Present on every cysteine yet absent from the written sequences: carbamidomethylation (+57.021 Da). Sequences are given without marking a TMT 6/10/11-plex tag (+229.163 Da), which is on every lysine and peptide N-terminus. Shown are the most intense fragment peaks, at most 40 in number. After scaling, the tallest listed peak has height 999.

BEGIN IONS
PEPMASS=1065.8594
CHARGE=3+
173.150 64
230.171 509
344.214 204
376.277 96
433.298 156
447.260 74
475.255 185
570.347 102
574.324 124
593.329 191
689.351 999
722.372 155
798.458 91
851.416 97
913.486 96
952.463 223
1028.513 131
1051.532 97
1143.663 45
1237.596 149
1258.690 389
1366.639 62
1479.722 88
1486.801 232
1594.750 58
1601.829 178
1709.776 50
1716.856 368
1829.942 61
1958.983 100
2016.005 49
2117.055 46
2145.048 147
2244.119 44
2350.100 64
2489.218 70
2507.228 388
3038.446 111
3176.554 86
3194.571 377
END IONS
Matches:
* NMVDPKDIDDDLEGEVTEECGK | 0.99
Molecular formula: C125[13C]12H222N29[15N]3O50S2; Precursor mass error: -0.1 ppm; Cleavages seen: 19 of 21; From protein: Poly(U)-binding-splicing factor PUF60 (PUF60, Q9UHX1); Position in protein: 468-489; Measured neutral mass: 3194.556 Da
Peak labels: 230.171 intact tag; 344.214 b1; 376.277 y1; 433.298 y2; 447.260 a2; 475.255 b2; 570.347 int. DPK; 574.324 b3; 593.329 y3; 689.351 b4; 722.372 y4; 798.458 int. PKDID; 851.416 y5; 913.486 int. PKDIDD; 952.463 y6; 1051.532 y7; 1143.663 b6; 1237.596 y9; 1258.690 b7; 1366.639 y10; 1479.722 y11; 1486.801 b9; 1594.750 y12; 1601.829 b10; 1709.776 y13; 1716.856 b11; 1829.942 b12; 1958.983 b13; 2016.005 b14; 2117.055 a15; 2145.048 b15; 2244.119 b16; 2489.218 y18-H2O; 2507.228 y18

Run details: The sample derives from Homo sapiens. Sample details: strain: iPSC line with NKX2-1 GFP and SFTPC tdTomato reporters; material: iPSC-derived alveolar epithelial type 2 cells; genotype: doxycycline-inducible KRAS G12D in AAVS1; extract: whole proteome; tmt mix: doxycycline vs vehicle. Enzyme: trypsin. Source instrument: Q Exactive HF-X. Fragment peaks have been charge-reduced to 1+ wherever their charge could be determined.